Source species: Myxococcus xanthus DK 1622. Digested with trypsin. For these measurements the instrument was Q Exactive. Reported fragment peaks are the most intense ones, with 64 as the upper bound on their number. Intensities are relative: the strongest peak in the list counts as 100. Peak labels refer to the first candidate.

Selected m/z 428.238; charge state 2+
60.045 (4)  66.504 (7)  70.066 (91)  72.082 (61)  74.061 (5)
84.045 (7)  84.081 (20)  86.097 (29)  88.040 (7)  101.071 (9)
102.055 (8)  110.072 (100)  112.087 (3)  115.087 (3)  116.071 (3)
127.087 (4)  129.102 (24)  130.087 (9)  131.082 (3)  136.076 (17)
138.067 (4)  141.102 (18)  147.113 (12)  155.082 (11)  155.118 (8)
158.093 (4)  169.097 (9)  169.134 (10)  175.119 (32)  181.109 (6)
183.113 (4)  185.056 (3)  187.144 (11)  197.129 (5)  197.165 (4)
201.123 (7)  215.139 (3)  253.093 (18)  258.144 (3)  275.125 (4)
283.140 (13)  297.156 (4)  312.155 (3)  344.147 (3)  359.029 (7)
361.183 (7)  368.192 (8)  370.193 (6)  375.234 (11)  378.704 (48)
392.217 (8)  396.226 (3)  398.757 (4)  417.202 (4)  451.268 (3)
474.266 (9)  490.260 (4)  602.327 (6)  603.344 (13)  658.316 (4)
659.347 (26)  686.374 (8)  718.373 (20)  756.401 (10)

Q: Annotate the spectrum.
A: 175.119 y1+ +R, 361.183 y3+ +AD, 474.266 y4+ +L, 602.327 y5+ +Q, 659.347 y6+ +G, 756.401 y7+ +P, 378.704 y7++, 197.129 b2+ +VP, 158.093 y1-NH3+, 370.193 y7-NH3++, 169.134 a2+, 127.087 int PG-CO, 155.082 int PG, 283.140 int PGQ, 396.226 int PGQL, 70.066 imm. P, 72.082 imm. V, 84.045 imm. Q-NH3, 86.097 imm. L/I, 88.040 imm. D, 101.071 imm. Q, 112.087 imm. R-NH3

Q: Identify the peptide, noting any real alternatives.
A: VPGQLADR, probability 0.99
Likely co-fragmented peptide: HDLDLSR (2+, m/z 428.22): 253.093 b2+, 375.234 y3+, 490.260 y4+, 603.344 y5+, 718.373 y6+